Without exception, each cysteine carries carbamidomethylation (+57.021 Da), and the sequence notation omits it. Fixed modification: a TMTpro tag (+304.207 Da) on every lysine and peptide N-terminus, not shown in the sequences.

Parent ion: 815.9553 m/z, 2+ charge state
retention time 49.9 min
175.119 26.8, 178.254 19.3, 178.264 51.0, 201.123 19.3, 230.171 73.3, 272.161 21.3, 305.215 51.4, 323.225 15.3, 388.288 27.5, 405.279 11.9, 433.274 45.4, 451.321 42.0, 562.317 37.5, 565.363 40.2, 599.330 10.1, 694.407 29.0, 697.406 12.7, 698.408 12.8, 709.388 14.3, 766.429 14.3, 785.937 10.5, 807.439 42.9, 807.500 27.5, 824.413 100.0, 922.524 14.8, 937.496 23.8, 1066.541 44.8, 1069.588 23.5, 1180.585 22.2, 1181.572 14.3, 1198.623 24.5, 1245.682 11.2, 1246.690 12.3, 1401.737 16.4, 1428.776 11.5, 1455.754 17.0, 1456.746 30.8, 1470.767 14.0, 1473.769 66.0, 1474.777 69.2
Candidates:
* QEFDLENK [99%]
Precursor error: +6.2 ppm
Bond coverage: 7 of 7
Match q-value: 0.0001
Organism: Mus musculus
Fragment assignments:
175.119 26.8 <unassigned>, 178.254 19.3 <unassigned>, 178.264 51.0 <unassigned>, 201.123 19.3 <unassigned>, 230.171 73.3 <unassigned>, 272.161 21.3 <unassigned>, 305.215 51.4 <tag ion>, 323.225 15.3 <unassigned>, 388.288 27.5 <unassigned>, 405.279 11.9 <a_1>, 433.274 45.4 <b_1>, 451.321 42.0 <y_1>, 562.317 37.5 <b_2>, 565.363 40.2 <y_2>, 599.330 10.1 <unassigned>, 694.407 29.0 <y_3>, 697.406 12.7 <unassigned>, 698.408 12.8 <unassigned>, 709.388 14.3 <b_3>, 766.429 14.3 <unassigned>, 785.937 10.5 <unassigned>, 807.439 42.9 <prec-NH3++>, 807.500 27.5 <unassigned>, 824.413 100.0 <b_4>, 922.524 14.8 <y_5>, 937.496 23.8 <b_5>, 1066.541 44.8 <b_6>, 1069.588 23.5 <y_6>, 1180.585 22.2 <b_7>, 1181.572 14.3 <unassigned>, 1198.623 24.5 <y_7>, 1245.682 11.2 <unassigned>, 1246.690 12.3 <unassigned>, 1401.737 16.4 <unassigned>, 1428.776 11.5 <unassigned>, 1455.754 17.0 <unassigned>, 1456.746 30.8 <unassigned>, 1470.767 14.0 <unassigned>, 1473.769 66.0 <unassigned>, 1474.777 69.2 <unassigned>

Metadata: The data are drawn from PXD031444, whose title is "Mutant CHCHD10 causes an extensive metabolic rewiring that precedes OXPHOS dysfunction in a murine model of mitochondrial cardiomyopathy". The sample originates from Mus musculus. The sample: material: heart. The digesting enzyme was trypsin. Spectra from Orbitrap Fusion Lumos, fragmentation method HCD.